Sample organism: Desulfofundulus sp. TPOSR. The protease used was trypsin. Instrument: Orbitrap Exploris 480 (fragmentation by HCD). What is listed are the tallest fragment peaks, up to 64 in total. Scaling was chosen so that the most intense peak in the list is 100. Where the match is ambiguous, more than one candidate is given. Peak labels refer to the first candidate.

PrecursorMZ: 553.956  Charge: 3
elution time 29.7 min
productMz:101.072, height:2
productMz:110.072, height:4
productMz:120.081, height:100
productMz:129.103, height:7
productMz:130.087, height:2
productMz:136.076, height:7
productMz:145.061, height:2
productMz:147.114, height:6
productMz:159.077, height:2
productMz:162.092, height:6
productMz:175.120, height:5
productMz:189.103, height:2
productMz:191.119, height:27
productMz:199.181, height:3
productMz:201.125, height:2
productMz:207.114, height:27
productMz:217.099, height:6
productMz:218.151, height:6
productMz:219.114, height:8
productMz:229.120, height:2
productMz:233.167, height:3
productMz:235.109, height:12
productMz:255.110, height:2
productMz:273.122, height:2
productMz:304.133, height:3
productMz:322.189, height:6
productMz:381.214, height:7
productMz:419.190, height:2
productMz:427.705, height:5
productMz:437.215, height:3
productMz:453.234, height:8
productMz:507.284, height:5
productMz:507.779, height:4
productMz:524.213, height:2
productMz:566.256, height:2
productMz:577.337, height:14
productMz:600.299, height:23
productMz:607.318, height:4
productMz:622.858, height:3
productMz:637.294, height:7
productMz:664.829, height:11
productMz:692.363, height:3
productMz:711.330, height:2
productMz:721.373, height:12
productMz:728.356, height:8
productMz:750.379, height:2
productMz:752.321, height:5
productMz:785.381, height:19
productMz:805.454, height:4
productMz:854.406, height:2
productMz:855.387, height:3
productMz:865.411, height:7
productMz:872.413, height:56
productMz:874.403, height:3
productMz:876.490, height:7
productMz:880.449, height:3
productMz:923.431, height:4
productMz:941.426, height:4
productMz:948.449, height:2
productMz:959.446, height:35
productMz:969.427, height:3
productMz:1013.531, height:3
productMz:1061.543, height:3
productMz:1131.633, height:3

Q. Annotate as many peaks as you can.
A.
  147.114 y1 +K
  218.151 y2 +A
  381.214 y3 +Y
  577.337 y5 +PV
  692.363 y6 +D
  805.454 y7 +L
  876.490 y8 +A
  1013.531 y9 +H
  507.284 y9^2
  607.318 y11^2 +AE
  664.829 y12^2 +D
  721.373 y13^2 +I
  219.114 b2 +AF
  855.387 b8
  129.103 y1-H2O
  130.087 y1-NH3
  201.125 y2-NH3
  191.119 a2
  207.114 internal YA-CO
  229.120 internal ID
  235.109 internal YA
  322.189 internal HAL
  437.215 internal HALD
  110.072 immonium H
  120.081 immonium F
  136.076 immonium Y

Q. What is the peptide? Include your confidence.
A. AFIDAEHALDPVYAK, firm, 99%

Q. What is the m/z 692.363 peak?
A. The annotation at m/z 692.363 is y6, which stands for the last 6 residues (DPVYAK), charge 1+.

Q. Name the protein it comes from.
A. Protein RecA (recA, A0A6N7IRE1, Desulfofundulus thermobenzoicus), residues 96 to 110; it is shared, with other genes numbering 1.

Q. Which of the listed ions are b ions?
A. b2 and b8.